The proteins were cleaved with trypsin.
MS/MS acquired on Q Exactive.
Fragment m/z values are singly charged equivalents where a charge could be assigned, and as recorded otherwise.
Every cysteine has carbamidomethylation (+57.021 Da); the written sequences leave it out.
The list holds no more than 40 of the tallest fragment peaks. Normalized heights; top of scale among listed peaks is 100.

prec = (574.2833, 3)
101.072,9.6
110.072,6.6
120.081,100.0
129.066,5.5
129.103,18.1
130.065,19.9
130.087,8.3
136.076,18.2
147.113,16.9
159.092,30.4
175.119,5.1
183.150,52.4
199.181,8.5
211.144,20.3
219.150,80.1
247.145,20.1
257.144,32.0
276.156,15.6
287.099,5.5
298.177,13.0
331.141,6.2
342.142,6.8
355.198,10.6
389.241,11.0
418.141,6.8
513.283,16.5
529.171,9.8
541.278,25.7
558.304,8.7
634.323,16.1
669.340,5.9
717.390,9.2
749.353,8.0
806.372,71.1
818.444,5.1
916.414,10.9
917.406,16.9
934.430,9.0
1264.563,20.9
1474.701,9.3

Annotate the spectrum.
147.11  y1
276.16  y2
389.24  y3
634.32  y5
749.35  y6
806.37  y7
934.43  y8
1264.56  y11
1474.70  y13
247.15  b2
129.10  y1-H2O
130.09  y1-NH3
916.41  y8-H2O
917.41  y8-NH3
219.15  a2
183.15  int PI-CO
211.14  int PI
287.10  int GDN
298.18  int PIS
331.14  int SGW
355.20  int PISG
418.14  int GDNM
541.28  int PISGW
669.34  int PISGWQ
101.07  Q immonium
120.08  F immonium
159.09  W immonium

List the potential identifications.
* FVPISGWQGDNMIEK	high

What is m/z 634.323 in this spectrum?
m/z 634.323 is due to y5, that is, the last 5 residues (NMIEK), charge 1+.